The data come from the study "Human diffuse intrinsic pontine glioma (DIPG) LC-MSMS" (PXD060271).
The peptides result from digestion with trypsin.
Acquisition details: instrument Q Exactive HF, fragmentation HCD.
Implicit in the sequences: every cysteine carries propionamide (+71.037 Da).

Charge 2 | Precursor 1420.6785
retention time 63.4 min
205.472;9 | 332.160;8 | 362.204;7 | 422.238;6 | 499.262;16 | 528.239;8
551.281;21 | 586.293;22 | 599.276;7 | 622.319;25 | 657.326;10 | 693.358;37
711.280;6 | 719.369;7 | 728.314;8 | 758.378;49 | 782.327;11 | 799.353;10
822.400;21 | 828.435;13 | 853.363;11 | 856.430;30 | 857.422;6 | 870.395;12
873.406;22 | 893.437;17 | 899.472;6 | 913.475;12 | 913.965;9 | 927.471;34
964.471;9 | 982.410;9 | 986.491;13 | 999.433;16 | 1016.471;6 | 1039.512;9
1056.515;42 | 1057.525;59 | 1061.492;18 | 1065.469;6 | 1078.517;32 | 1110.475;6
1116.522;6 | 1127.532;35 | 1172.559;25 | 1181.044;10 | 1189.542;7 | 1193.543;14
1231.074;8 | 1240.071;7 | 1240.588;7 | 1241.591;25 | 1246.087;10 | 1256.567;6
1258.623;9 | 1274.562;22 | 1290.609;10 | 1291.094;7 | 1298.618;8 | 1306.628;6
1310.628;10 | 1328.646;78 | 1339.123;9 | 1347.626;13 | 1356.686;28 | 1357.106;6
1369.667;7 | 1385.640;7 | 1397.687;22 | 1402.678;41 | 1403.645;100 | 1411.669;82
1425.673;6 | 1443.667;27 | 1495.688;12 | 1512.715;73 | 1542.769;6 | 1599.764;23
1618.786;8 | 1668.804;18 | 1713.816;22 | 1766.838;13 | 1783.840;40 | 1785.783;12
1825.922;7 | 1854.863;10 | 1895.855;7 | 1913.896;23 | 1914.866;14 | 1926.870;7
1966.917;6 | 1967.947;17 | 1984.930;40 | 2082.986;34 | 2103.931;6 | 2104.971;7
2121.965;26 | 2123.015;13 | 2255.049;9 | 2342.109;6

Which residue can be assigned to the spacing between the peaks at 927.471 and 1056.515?
The spacing comes out at 129.044. That corresponds to glutamate (E), residue mass 129.043.

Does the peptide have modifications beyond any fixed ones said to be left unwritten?
No reportable modification.

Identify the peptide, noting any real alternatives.
YSVLQQHAEANGVDGVDALDTASHTNK - almost certain, 99%

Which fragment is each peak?
332.16: b3-H2O | 362.20: y3 | 499.26: y4 | 586.29: y5 | 657.33: y6 | 719.37: b6 | 758.38: y7 | 828.44: a7 | 856.43: b7 | 857.42: y17 2+ | 873.41: y8 | 899.47: a8 | 927.47: b8 | 986.49: y9 | 1039.51: y10-H2O | 1056.52: b9 | 1057.53: y10 | 1061.49: y21 2+ | 1116.52: y22-H2O 2+ | 1127.53: b10 | 1172.56: y11 | 1181.04: y23-NH3 2+ | 1189.54: y23 2+ | 1231.07: b24-H2O 2+ | 1240.07: b24 2+ | 1241.59: b11 | 1246.09: y24 2+ | 1290.61: b25 2+ | 1298.62: b12 | 1310.63: y13-H2O | 1328.65: y13 | 1339.12: y26 2+ | 1347.63: b26 2+ | 1397.69: b13 | 1411.67: p-H2O 2+ | 1425.67: y14-H2O | 1443.67: y14 | 1495.69: b14-NH3 | 1512.72: b14 | 1542.77: y15 | 1599.76: y16 | 1668.80: b16 | 1713.82: y17 | 1766.84: y18-H2O | 1783.84: b17 | 1854.86: b18 | 1895.86: y19-H2O | 1913.90: y19 | 1966.92: y20-H2O | 1967.95: b19 | 1984.93: y20 | 2082.99: b20 | 2103.93: y21-H2O | 2104.97: y21-NH3 | 2121.97: y21 | 2255.05: b22 | 2342.11: b23

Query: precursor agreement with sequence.
The theoretical m/z is 1420.6759, which gives an error of +1.8 ppm.

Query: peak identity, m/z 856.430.
The peak at m/z 856.430 is assigned to b7, which represents the first 7 residues (YSVLQQH), charge 1+.

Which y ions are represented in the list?
y3, y4, y5, y6, y7, y8, y9, y10, y11, y13, y14, y15, y16, y17, y19, y20, y21, y23, y24 and y26.

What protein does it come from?
Sortilin (SORT1, Q99523), residues 792 to 818.